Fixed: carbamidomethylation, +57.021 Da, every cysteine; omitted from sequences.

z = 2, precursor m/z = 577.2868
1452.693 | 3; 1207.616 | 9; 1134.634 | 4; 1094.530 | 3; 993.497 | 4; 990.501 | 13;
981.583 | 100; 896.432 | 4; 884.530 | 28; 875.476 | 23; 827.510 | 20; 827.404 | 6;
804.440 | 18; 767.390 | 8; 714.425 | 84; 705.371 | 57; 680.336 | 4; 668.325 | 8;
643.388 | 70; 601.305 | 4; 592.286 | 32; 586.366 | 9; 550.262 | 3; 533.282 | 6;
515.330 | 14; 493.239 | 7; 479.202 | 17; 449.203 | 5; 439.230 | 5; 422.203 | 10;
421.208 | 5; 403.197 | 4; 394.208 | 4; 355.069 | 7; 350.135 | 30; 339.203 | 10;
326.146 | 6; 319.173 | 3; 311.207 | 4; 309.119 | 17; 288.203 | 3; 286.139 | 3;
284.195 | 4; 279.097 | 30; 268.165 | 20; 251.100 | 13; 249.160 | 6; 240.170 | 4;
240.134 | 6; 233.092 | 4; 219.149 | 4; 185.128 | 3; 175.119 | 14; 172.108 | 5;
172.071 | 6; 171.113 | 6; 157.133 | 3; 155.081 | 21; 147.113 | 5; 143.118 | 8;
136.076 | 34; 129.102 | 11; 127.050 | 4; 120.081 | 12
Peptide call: YDAVLLCSGR
Match probability: 0.99
Molecular formula: C49H80N14O16S
Calculated monoisotopic mass: 1152.5597 Da
Explained intensity: 34%
Bonds covered: 8 of 9
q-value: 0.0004
Protein match: Nuclear pore complex protein Nup214 (NbNup214, W6JJ76)
Position in protein: 303-312
Neutral mass: 1152.559 Da
Fragment ions: 136.076 is Y immonium; 175.119 is y(1); 251.100 is a(2); 279.097 is b(2); 284.195 is int(AVL); 286.139 is int(DAV); 319.173 is y(3); 350.135 is b(3); 394.208 is y(7)-NH3^2+; 421.208 is a(4); 449.203 is b(4); 479.202 is y(4); 592.286 is y(5); 705.371 is y(6); 804.440 is y(7); 875.476 is y(8); 990.501 is y(9)

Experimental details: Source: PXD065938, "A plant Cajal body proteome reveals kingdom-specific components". The sample derives from Nicotiana benthamiana. Conditions of this sample: material: leaf nuclear fractions and isolated Cajal bodies; extract: fluorescence-activated sorted nuclei and particles, crosslink reversed; method: label-free, Orbitrap Exploris 480, top20 HCD; pooled peak list. Digestion: trypsin. Where isotope peaks gave a fragment's charge, it was converted to its singly charged m/z.